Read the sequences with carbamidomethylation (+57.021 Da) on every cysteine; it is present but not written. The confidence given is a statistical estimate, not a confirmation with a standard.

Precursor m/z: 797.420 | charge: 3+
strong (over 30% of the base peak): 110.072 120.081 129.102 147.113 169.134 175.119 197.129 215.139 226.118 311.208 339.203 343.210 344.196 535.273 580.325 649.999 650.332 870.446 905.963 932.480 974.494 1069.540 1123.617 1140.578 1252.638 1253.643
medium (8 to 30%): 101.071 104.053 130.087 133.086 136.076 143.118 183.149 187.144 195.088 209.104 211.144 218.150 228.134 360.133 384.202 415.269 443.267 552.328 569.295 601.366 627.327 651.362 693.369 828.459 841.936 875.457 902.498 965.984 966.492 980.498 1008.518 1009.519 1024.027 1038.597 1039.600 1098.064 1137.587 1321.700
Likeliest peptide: PVFVHAGPFANIAHGNSSIIADR
Confidence: 99%
Not ruled out: none close
PTMs: none; Theoretical neutral mass: 2389.2291 Da; Share of listed intensity explained: 58%; Backbone bonds with an ion: 12 of 22; From protein: C-1-tetrahydrofolate synthase, cytoplasmic (MTHFD1, P11586); Precursor neutral mass: 2389.238 Da
Assignments:
110.07  H immonium
120.08  F immonium
169.13  a2
175.12  y1
195.09  HG internal
197.13  b2
209.10  HA internal
226.12  AGP internal
228.13  NI internal
344.20  b3
384.20  FVH internal
415.27  a4
443.27  b4
535.27  y10^2
552.33  a5
569.30  b11^2
580.33  b5
627.33  y12^2
651.36  b6
841.94  y16^2
870.45  y17^2
875.46  y8
905.96  y18^2
932.48  y9
965.98  y19-NH3^2
966.49  y19-NH3^2+i
974.49  y19^2
1024.03  y20^2
1069.54  y10
1137.59  b11
1140.58  y11
1321.70  b13

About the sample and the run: Sample organism: Homo sapiens. Recorded for this sample: material: kidney tissue; method: LC-MS/MS, Q Exactive HF. The peptide ions were fragmented by HCD.